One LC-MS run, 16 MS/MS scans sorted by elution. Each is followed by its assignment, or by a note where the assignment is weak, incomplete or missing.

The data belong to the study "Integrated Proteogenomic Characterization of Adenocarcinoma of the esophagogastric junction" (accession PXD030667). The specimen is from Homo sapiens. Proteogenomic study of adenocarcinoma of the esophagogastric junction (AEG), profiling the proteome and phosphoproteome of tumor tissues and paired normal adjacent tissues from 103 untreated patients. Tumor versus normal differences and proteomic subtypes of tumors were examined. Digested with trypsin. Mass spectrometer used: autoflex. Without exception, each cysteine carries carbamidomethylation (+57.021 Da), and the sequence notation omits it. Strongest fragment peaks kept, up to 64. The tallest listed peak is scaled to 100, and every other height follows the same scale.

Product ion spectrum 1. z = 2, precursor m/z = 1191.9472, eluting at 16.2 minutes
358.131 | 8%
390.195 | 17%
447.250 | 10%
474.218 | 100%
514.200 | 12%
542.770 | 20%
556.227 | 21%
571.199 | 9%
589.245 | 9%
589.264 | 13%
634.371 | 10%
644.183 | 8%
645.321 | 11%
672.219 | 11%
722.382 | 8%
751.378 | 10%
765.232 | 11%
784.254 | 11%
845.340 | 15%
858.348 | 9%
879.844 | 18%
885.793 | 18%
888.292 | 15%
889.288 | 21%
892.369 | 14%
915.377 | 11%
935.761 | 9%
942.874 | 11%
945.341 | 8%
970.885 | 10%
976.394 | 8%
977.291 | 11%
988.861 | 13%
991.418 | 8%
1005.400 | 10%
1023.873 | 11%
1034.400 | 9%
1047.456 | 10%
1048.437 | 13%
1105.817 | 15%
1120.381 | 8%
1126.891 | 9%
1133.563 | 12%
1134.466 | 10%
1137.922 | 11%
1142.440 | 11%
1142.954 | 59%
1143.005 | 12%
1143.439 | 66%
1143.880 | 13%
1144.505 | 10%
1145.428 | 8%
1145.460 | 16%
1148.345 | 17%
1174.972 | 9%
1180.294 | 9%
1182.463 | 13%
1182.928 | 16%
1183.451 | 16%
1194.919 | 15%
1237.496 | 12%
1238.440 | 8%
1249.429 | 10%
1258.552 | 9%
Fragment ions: y4 474.218 | precursor-H3PO4 2+ 1142.954 | b4 390.195 | precursor-H2O 2+ 1182.928 | b8 888.292 | b6 672.219 | b11-H3PO4 1047.456 | y5 589.245 | y11 1238.440 | b11 1145.428
Peptide: SSSKS[Phospho]DTDTGVCSGTDEDPDDK (confidence 50%) or S[Phospho]SSKSDTDTGVCSGTDEDPDDK (confidence 15%) or SSS[Phospho]KSDTDTGVCSGTDEDPDDK (confidence 10%) or SS[Phospho]SKSDTDTGVCSGTDEDPDDK (confidence 5%)
Same sequence; the site is what is uncertain.
Neutral mass: 2381.880 Da

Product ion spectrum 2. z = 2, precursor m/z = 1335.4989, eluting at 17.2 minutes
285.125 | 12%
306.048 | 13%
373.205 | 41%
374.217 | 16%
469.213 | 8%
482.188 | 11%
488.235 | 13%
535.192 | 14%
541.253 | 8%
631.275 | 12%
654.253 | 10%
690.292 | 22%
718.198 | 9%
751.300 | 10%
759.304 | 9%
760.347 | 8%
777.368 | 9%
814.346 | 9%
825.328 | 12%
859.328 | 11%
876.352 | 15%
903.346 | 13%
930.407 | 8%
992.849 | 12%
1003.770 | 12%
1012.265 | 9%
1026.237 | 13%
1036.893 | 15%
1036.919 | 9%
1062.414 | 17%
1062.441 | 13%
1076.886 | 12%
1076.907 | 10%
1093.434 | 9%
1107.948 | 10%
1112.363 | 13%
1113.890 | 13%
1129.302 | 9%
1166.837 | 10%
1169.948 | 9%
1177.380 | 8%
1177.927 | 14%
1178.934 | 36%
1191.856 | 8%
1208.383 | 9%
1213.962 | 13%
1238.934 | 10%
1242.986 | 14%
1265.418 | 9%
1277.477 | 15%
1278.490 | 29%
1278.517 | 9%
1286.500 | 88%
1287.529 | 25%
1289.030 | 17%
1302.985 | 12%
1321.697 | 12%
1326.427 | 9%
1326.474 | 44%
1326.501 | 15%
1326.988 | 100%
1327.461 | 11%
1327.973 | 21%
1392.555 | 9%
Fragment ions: y3 373.205 | y6 690.292 | y10 1062.414 | y8 876.352 | precursor-NH3 2+ 1326.501 | y22 2+ 1177.927 | y4 488.235 | y18-H2O 2+ 992.849 | y20-H2O 2+ 1076.886 | y8-NH3 859.328 | b5-NH3 482.188 | y20-H3PO4 2+ 1036.919 | y12-H2O 1326.427
Peptide: EGQPSPADEKGNDS[Phospho]DGEGESDDPEK as its M+1 isotope (confidence 80%)
Neutral mass: 2668.983 Da (M+1 peak)

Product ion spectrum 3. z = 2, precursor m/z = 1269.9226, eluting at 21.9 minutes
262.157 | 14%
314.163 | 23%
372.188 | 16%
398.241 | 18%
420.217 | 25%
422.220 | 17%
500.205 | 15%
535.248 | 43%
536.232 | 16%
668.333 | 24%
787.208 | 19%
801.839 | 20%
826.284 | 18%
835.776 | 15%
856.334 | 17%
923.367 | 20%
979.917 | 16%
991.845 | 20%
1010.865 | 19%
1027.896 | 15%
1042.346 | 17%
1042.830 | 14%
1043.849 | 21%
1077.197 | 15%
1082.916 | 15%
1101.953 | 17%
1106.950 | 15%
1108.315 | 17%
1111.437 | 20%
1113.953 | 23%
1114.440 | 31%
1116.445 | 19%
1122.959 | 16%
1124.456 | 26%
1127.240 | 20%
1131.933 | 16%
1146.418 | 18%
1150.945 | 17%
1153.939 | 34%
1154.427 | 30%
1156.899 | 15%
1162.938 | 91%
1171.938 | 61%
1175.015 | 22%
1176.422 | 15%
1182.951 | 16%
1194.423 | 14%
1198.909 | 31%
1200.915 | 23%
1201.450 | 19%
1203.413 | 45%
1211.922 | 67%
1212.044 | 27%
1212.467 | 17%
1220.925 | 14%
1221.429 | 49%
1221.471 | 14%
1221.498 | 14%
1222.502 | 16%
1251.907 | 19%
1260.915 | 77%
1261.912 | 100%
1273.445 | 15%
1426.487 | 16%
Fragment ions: precursor-H2O 2+ 1260.915 | y5 535.248 | y4 420.217 | y16-H3PO4 2+ 991.845 | y13-H2O 2+ 826.284 | y17-H3PO4 2+ 1042.346 | precursor-H3PO4 2+ 1220.925
Peptide: EDLTS[Phospho]DEEQRS[Phospho]S[Phospho]EEEDSASR (confidence 15%) or EDLT[Phospho]S[Phospho]DEEQRSS[Phospho]EEEDSASR (confidence 15%) or EDLT[Phospho]S[Phospho]DEEQRS[Phospho]SEEEDSASR (confidence 15%) or EDLT[Phospho]SDEEQRS[Phospho]S[Phospho]EEEDSASR (confidence 5%)
Same sequence; the site is what is uncertain.
Neutral mass: 2537.831 Da

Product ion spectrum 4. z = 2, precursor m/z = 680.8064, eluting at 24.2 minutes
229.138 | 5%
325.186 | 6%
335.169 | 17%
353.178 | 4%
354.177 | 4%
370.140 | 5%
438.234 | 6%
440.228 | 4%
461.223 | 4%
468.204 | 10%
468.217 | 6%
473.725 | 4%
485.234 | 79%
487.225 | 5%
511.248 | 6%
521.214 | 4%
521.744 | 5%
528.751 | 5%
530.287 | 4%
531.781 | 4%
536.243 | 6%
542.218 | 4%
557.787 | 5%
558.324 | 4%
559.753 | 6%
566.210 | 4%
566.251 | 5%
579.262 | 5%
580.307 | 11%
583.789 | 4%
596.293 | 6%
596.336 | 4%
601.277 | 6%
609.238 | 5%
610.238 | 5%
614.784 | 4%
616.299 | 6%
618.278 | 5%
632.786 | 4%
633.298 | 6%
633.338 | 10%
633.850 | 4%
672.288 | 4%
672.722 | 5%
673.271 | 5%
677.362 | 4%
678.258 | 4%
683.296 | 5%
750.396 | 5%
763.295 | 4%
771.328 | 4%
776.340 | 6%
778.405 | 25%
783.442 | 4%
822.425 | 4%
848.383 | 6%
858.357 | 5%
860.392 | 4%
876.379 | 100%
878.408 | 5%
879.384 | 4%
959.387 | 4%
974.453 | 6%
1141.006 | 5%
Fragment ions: b8 876.379 | y5 485.234 | b8-H3PO4 778.405 | y6-H2O 580.307 | y5-NH3 468.204 | a8 848.383 | b9-H3PO4 2+ 438.234 | b5-H3PO4 511.248 | b11 2+ 579.262 | b9 2+ 487.225 | b5 609.238 | b12 2+ 614.784 | precursor-NH3 2+ 672.288 | b7 763.295 | b11-H3PO4 2+ 530.287 | int(PPSA) 353.178
Peptide: TPKDS[Phospho]PGIPPSAN (confidence 90%) or T[Phospho]PKDSPGIPPSAN (confidence 10%)
Same sequence; the site is what is uncertain.
PTMs: phosphorylation on S5
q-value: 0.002
Neutral mass: 1359.598 Da

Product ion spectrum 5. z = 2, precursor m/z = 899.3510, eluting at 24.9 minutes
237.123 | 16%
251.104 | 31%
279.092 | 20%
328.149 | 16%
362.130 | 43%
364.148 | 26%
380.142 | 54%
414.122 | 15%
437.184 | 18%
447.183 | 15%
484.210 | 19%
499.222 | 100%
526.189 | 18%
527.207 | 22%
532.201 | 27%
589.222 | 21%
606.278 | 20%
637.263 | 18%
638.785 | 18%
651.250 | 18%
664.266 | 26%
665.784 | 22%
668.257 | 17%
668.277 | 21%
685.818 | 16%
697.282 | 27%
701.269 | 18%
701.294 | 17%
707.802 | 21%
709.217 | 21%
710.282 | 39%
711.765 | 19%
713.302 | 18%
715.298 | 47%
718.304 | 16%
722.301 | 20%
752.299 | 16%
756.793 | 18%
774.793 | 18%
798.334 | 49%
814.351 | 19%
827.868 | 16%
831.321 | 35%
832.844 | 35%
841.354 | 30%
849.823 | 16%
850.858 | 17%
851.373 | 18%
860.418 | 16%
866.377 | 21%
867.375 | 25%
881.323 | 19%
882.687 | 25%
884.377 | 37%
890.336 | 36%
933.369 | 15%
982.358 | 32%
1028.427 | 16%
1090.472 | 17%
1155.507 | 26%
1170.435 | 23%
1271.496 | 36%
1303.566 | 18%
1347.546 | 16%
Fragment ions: y4 499.222 | b3 380.142 | b7-H2O 798.334 | b6 715.298 | b3-H2O 362.130 | y9-H3PO4 884.377 | precursor-H2O 2+ 890.336 | y12 1271.496 | b15-NH3 2+ 831.321 | y9 982.358 | b2 251.104 | b6-H2O 697.282 | int(SEF) 364.148 | y11 1170.435 | b4 527.207 | y8 881.323 | int(GHNQ) 437.184 | y13-NH3 2+ 701.269
Peptide: YSEFTSTTS[Phospho]GTGHNQT (confidence 50%) or YSEFTSTTSGT[Phospho]GHNQT (confidence 30%) or YSEFTSTTSGTGHNQT[Phospho] (confidence 10%) or YSEFTSTT[Phospho]SGTGHNQT (confidence 5%)
Same sequence; the site is what is uncertain.
Neutral mass: 1796.687 Da

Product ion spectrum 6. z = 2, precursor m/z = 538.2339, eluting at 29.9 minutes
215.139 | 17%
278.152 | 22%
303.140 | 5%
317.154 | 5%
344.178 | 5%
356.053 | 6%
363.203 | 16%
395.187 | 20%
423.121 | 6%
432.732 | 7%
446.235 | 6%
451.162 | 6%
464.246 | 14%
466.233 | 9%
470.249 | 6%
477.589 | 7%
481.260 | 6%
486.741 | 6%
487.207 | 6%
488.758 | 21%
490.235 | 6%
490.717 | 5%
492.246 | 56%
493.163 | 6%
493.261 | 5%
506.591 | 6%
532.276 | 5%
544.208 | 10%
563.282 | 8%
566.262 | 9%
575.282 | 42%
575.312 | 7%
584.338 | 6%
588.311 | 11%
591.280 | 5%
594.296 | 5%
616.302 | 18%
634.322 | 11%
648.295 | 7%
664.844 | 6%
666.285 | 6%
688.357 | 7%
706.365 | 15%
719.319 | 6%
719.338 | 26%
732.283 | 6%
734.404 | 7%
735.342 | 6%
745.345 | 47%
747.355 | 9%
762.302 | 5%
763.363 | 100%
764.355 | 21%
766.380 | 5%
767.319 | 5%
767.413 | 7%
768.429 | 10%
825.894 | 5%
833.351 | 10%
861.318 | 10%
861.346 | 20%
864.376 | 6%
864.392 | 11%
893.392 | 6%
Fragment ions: b8-H3PO4 763.363 | int(PPAE) 395.187 | b8 861.346 | y2 215.139 | y7 706.365 | b7-H3PO4 634.322 | b5-H3PO4 466.233 | b6-H3PO4 563.282 | y7-H2O 688.357 | b7 732.283 | y3 344.178
Peptide: S[Phospho]TTPPPAEPV (confidence 45%) or STT[Phospho]PPPAEPV (confidence 40%) or ST[Phospho]TPPPAEPV (confidence 15%)
Same sequence; the site is what is uncertain.
Neutral mass: 1074.453 Da

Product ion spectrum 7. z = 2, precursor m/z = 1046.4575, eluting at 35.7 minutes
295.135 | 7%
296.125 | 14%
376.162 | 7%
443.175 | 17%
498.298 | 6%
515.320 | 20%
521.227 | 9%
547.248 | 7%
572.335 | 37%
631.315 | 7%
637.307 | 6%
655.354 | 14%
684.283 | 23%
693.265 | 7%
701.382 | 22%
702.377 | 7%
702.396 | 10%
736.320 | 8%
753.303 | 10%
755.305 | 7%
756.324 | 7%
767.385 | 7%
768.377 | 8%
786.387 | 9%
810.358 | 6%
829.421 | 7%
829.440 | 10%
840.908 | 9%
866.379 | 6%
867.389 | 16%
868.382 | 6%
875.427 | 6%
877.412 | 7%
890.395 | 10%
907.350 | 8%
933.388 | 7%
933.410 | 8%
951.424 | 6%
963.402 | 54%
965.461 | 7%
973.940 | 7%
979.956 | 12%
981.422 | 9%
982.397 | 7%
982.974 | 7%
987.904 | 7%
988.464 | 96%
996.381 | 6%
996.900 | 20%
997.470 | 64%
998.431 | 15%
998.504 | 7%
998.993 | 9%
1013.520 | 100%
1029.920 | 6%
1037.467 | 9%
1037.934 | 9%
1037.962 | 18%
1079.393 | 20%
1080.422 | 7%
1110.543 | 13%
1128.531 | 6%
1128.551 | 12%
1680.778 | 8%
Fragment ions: y10 1013.520 | precursor-H3PO4 2+ 997.470 | y6 572.335 | b7 684.283 | y7 701.382 | y5 515.320 | b10 1079.393 | b4 443.175 | b3-H2O 296.125 | y11-H2O 1110.543 | y11 1128.551 | y8 829.440 | b8-H3PO4 753.303 | b10-H3PO4 981.422 | y17-H3PO4 2+ 840.908 | y18 2+ 933.410
Peptide: PESEGPSS[Phospho]LDPSQEGPTGLK (confidence 95%)
PTMs: phosphorylation on S8
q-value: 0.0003
Neutral mass: 2090.900 Da

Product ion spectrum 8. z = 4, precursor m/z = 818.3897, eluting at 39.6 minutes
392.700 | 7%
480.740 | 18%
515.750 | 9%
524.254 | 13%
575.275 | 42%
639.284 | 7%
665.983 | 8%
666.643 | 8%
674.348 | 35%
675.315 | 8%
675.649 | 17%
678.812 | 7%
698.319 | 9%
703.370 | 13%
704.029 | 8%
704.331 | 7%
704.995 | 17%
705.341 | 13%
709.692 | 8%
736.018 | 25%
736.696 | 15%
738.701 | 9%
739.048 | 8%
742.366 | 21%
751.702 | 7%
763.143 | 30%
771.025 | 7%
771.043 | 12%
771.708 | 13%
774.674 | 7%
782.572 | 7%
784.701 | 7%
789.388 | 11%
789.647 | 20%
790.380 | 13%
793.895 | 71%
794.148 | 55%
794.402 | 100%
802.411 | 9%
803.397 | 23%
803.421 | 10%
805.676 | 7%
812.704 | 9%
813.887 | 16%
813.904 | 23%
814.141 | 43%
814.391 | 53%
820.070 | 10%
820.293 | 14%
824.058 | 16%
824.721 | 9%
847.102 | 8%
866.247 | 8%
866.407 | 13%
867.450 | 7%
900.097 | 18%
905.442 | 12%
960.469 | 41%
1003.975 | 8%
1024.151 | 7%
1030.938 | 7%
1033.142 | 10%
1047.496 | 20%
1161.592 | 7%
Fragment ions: precursor-NH3 4+ M+2 814.391 | precursor-NH3 4+ M+1 814.141 | y5 575.275 | y9 960.469 | y6 674.348 | y10 1047.496 | y9 2+ 480.740 | precursor-NH3 4+ 813.887 | y10 2+ 524.254 | b15 2+ 866.407 | b8-H3PO4 789.388 | y7 M+1 803.421 | y10-NH3 2+ 515.750 | y7 802.411 | y7-H2O 2+ 392.700
Peptide: GS[Phospho]PTRPNPPVRNLHQSGFSLSGTQVDEGVR as its M+1 isotope (confidence 20%) or GSPTRPNPPVRN[Deamidated]LHQSGFS[Phospho]LSGTQVDEGVR (confidence 10%) or GSPTRPNPPVRNLHQS[Phospho]GFSLSGTQVDEGVR as its M+1 isotope (confidence 5%) or GSPTRPN[Deamidated]PPVRNLHQSGFS[Phospho]LSGTQVDEGVR (confidence 5%)
Neutral mass: 3269.530 Da (M+1 peak)

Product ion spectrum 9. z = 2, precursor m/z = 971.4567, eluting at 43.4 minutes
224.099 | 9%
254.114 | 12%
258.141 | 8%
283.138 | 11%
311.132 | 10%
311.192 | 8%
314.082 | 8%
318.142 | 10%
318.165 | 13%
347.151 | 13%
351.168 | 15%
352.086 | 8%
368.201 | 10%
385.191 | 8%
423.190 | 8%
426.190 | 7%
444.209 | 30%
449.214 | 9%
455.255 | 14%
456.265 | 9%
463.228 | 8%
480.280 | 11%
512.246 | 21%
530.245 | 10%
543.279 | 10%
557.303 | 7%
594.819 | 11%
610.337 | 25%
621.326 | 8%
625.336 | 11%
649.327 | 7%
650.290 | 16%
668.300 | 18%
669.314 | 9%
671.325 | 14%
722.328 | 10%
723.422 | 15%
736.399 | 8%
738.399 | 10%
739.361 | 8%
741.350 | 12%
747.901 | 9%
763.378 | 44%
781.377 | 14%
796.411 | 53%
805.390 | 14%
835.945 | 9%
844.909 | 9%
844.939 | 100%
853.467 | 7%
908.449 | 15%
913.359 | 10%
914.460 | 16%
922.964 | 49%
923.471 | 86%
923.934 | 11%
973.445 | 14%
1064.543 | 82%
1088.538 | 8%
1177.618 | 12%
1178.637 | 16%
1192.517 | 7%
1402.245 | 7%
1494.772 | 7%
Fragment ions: y10 923.471 | y5 444.209 | b4 455.255 | y4 347.151 | b6-NH3 649.327 | y5-H2O 426.190
Peptide: VQQVPNATT[Phospho]PPATLPSSGP (confidence 70%) or VQQVPNAT[Phospho]TPPATLPSSGP (confidence 10%)
Same sequence; the site is what is uncertain.
Neutral mass: 1940.899 Da

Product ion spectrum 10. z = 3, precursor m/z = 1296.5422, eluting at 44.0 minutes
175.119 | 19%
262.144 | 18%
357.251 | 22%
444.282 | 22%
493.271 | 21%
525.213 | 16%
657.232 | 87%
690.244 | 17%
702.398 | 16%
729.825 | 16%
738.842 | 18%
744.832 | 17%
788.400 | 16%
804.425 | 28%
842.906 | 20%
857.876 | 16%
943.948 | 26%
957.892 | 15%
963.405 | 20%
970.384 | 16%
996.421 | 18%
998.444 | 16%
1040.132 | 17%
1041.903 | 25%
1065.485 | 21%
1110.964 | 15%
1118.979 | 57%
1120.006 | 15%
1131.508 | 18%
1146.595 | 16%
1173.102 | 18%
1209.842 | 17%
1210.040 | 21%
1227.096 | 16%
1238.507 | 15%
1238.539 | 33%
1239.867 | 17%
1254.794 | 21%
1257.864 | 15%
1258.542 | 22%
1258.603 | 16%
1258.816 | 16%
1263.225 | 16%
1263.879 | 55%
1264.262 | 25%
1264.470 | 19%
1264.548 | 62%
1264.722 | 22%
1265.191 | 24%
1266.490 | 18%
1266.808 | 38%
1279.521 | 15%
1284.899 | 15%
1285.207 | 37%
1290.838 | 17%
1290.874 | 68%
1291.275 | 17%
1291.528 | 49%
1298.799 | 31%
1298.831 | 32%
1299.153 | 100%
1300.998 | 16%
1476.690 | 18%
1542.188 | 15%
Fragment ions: b6-H3PO4 657.232 | precursor-NH3 3+ 1290.874 | precursor-H3PO4 3+ 1263.879 | y7 804.425 | y3 357.251 | y4 444.282 | y22-NH3 2+ 1210.040 | y13 1476.690 | y13 2+ 738.842 | y10 1146.595 | y11-NH3 1258.603
Peptide: VES[Phospho]DDEKPLDDETVNEDASNENSENDITMQSLPK (confidence 45%)
Neutral mass: 3886.605 Da

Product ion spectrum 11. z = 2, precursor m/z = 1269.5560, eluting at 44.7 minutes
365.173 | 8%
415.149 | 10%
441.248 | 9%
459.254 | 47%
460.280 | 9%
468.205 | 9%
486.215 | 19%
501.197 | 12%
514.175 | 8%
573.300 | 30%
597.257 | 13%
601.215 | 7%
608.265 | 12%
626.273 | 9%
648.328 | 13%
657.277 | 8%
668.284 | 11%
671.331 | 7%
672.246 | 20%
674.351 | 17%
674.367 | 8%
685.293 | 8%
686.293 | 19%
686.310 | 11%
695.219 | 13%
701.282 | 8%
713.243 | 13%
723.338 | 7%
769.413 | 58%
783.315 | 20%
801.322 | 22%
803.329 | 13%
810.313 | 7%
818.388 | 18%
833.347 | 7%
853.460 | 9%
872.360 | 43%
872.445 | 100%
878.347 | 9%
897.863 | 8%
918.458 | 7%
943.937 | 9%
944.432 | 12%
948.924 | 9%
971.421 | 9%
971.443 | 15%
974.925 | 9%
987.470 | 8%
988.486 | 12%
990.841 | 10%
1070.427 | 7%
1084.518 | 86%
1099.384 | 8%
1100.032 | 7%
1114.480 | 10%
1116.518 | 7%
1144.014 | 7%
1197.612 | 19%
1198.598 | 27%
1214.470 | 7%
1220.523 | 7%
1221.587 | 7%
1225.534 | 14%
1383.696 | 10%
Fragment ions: y9 872.445 | y11 1084.518 | y5 459.254 | b9-H3PO4 872.360 | y6 573.300 | b8-H3PO4 801.322 | b5-H3PO4 486.215 | b7-H3PO4 686.293 | y12 1197.612 | y7 674.351 | b6-H2O 695.219 | b6 713.243 | int(PDPTTN) 626.273 | b10-H3PO4 971.421 | y5-H2O 441.248 | y10 987.470
Peptide: S[Phospho]LSDTEADAVSGQLPDPTTNPSAGK (confidence 50%) or SLS[Phospho]DTEADAVSGQLPDPTTNPSAGK (confidence 35%) or SLSDT[Phospho]EADAVSGQLPDPTTNPSAGK (confidence 5%) or SLSDTEADAVS[Phospho]GQLPDPTTNPSAGK (confidence 5%)
Same sequence; the site is what is uncertain.
Neutral mass: 2537.097 Da

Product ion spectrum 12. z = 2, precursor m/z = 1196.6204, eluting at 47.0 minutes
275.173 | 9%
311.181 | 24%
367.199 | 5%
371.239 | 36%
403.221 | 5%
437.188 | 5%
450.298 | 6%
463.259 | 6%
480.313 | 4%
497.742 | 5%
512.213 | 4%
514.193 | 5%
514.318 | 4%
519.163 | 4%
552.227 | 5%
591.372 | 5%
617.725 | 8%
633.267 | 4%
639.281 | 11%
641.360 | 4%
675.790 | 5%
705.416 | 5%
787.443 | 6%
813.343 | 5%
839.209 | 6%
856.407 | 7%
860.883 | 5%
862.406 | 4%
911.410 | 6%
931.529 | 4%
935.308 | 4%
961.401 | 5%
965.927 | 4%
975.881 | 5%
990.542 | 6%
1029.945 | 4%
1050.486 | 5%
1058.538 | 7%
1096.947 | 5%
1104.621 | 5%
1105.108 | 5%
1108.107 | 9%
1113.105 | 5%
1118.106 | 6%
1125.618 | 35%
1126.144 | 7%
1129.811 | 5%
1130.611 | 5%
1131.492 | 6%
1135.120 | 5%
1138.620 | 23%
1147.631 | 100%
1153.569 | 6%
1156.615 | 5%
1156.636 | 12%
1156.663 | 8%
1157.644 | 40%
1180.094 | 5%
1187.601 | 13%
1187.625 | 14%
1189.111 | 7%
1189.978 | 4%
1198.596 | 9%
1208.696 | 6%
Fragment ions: no assignments
Peptide: none found
Neutral mass: 2391.226 Da

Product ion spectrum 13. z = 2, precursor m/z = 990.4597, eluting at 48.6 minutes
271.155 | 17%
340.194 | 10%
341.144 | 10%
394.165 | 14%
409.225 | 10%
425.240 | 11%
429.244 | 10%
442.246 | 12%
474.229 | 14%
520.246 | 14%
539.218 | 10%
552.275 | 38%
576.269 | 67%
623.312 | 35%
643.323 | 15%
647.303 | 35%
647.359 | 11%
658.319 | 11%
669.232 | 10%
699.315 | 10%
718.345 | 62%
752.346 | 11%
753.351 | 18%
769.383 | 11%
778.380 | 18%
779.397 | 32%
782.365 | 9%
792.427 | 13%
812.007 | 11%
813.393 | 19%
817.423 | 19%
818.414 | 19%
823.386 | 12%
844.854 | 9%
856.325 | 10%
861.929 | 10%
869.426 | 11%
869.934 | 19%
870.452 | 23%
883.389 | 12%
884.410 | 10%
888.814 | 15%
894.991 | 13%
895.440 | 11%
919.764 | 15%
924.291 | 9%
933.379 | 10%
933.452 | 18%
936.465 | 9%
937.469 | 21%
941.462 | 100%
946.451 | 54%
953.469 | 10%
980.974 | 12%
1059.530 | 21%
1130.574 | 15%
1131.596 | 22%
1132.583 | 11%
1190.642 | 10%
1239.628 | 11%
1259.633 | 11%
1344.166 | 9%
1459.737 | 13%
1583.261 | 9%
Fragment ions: precursor-H3PO4 2+ 941.462 | y6 576.269 | y8 718.345 | y10 946.451 | b6-H3PO4 552.275 | b7-H3PO4 623.312 | y7 647.303 | y11 1059.530 | y9 817.423 | y18-H3PO4 2+ M+1 869.934 | y16 2+ 778.380 | y12 1130.574 | b9-H3PO4 823.386 | y18-H3PO4 2+ 869.426 | y16-H2O 2+ 769.383 | b8-H3PO4 752.346 | y13 1259.633 | b10-H3PO4 936.465
Peptide: GSLS[Phospho]PQAEAIEVAAGESAGR (confidence 90%) or GS[Phospho]LSPQAEAIEVAAGESAGR (confidence 10%)
Same sequence; the site is what is uncertain.
PTMs: phosphorylation on S4
Neutral mass: 1978.905 Da

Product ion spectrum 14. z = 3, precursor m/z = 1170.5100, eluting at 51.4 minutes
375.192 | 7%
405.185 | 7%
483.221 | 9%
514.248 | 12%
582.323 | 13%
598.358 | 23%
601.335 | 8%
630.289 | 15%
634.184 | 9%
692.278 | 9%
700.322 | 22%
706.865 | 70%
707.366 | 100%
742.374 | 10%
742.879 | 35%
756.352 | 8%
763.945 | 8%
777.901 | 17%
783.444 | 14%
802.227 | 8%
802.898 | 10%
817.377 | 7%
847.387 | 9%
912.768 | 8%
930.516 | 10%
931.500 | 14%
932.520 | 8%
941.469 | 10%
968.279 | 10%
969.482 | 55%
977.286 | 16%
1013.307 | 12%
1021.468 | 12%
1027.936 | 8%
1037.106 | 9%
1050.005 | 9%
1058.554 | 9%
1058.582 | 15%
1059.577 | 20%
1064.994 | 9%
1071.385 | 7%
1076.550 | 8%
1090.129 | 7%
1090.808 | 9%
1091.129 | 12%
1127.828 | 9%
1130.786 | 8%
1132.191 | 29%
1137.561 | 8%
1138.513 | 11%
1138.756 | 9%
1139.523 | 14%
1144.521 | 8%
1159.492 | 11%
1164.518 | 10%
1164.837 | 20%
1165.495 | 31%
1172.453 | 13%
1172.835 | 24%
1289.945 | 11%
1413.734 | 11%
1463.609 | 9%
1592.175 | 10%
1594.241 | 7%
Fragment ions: y14 2+ M+1 707.366 | y14 2+ 706.865 | y5 598.358 | precursor-NH3 3+ 1164.837 | y16 2+ 777.901 | y10 1058.582 | y7 783.444 | y8 930.516 | precursor-H2O 3+ 1164.518 | y15 2+ 742.374
Peptide: FAEEPM[Oxidation]QSDSEDGEEEEAAPADAGAFNAPVINR (confidence 60%)
Neutral mass: 3508.508 Da

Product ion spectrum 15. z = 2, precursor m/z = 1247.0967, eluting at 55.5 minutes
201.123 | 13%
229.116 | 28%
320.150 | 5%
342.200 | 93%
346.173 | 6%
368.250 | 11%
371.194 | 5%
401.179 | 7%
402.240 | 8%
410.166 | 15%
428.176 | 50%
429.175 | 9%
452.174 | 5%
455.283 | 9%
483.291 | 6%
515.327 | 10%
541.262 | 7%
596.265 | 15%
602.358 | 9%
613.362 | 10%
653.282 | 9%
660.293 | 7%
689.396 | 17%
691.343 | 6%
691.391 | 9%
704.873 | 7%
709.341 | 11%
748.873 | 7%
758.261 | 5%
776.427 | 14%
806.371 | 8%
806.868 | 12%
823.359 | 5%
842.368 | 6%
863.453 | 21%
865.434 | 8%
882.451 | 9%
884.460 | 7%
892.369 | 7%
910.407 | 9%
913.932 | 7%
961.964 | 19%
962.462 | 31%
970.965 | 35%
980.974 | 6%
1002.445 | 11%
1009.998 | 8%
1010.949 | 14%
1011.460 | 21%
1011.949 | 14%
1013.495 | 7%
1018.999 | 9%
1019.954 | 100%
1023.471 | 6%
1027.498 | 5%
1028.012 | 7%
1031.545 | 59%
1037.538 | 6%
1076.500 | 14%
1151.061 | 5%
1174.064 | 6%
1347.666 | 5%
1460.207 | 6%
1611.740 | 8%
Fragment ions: y21 2+ 1019.954 | b3 342.200 | y10 1031.545 | int(PN[Deamidated]GGT) 428.176 | y21-H3PO4 2+ 970.965 | b2 229.116 | y21-H2O 2+ M+1 1011.460 | y8 863.453 | y6 689.396 | y21-H2O 2+ 1010.949 | y7 776.427 | y22 2+ 1076.500 | a2 201.123 | y16 2+ M+1 806.868 | y4 515.327 | y5 602.358 | b9 882.451 | b4 455.283 | b9-NH3 865.434 | y16 2+ 806.371 | y16 1611.740 | y3 402.240 | y22-H3PO4 2+ 1027.498
Peptide: DLILPN[Deamidated]GGTPAGTS[Phospho]SPASSSSLLNR (confidence 90%)
PTMs: deamidation on N6 and phosphorylation on S14
Neutral mass: 2492.179 Da

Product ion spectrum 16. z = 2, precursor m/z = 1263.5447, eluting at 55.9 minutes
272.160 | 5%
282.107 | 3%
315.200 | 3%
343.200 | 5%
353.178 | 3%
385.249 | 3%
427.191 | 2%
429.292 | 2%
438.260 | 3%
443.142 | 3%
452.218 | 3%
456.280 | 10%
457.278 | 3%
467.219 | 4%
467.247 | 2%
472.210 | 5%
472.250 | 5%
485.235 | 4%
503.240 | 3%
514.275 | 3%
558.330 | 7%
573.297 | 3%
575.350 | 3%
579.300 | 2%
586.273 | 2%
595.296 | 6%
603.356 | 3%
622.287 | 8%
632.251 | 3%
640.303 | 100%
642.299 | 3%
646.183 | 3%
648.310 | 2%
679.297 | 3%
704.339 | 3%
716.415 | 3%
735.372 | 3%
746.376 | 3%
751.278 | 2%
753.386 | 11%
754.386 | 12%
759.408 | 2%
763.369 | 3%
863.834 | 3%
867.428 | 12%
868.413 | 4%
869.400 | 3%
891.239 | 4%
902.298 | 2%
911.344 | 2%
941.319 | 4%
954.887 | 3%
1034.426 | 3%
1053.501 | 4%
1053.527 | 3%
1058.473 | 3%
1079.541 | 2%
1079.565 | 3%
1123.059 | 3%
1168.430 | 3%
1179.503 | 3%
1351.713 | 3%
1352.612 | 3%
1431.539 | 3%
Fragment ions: y6 640.303 | y8 867.428 | y7 753.386 | b5 456.280 | y6-H2O 622.287 | b4 343.200 | y4 472.210 | int(SAL) 272.160 | y9 1053.501 | int(PASQT) 485.235 | a6 575.350 | a4 315.200 | b6 603.356 | y7-H2O 735.372 | b8-H3PO4 759.408
Peptide: ASALLFSS[Phospho]DEEDQWNIPASQTH (confidence 50%) or ASALLFS[Phospho]SDEEDQWNIPASQTH (confidence 40%)
Same sequence; the site is what is uncertain.
Neutral mass: 2525.075 Da